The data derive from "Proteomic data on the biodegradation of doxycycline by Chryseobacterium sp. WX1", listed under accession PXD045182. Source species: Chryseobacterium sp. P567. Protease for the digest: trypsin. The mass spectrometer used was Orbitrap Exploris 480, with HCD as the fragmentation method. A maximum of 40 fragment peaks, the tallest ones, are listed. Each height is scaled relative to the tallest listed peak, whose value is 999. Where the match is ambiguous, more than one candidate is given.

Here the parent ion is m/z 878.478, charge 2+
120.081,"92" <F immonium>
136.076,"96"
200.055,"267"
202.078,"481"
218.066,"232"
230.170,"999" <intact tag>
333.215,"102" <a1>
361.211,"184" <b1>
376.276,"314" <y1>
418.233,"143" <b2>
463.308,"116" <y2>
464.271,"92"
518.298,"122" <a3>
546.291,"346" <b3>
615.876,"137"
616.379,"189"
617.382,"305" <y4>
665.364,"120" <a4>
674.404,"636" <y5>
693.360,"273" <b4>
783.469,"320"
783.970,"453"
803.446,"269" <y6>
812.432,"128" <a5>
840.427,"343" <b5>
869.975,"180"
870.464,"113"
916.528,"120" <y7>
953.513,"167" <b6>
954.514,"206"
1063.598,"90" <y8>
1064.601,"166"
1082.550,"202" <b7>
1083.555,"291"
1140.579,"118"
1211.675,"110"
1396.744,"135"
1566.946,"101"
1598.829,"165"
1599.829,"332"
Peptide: [TMT6plex]-MGQFFIEGPGSK[TMT6plex], probability 99%
Formula: C75[13C]8H128N16[15N]2O21S | Share of listed intensity explained: 55% | Cleavages seen: 10 of 11 | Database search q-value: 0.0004 | Neutral mass: 1754.941 Da | Peptide ends: one end was not made by the enzyme